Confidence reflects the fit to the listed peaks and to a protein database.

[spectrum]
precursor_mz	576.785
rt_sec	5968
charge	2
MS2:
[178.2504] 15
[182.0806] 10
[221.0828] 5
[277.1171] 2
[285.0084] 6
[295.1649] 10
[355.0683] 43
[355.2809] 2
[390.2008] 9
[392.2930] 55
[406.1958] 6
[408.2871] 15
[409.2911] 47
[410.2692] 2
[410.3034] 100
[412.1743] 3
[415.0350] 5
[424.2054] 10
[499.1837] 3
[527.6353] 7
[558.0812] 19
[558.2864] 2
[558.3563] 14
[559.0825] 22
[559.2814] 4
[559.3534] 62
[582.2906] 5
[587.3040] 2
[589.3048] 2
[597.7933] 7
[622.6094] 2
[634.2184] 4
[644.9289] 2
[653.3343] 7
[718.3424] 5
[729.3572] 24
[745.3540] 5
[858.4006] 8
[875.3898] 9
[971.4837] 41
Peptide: VYATFFEIY
Chance of being right: 99%
Mods: none; Chemical formula: C59H77N9O15; Share of listed intensity explained: 20%; Protein: Kinesin-like protein KIF2A (KIF2A, O00139); Neutral mass: 1151.555 Da; Order taken from the database: V1-T4
Peak annotations: 182.0806 -> y1 | 295.1649 -> y2 | 406.1958 -> y3-H2O | 424.2054 -> y3 | 582.2906 -> b5 | 718.3424 -> y5 | 729.3572 -> b6 | 858.4006 -> b7 | 971.4837 -> b8

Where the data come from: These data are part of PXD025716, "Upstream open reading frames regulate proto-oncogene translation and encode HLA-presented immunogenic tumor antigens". This sample is of Homo sapiens origin. Sample details: material: CD34-enriched hematopoietic progenitor cells from mobilized blood; clinical group: benign (no hematological malignancy); extract: HLA class I peptides (W6/32 immunoaffinity); method: nano-LC-MS/MS, Orbitrap Fusion Lumos, CID, positive. Protease treatment was omitted before the peptides were measured. These are CID spectra.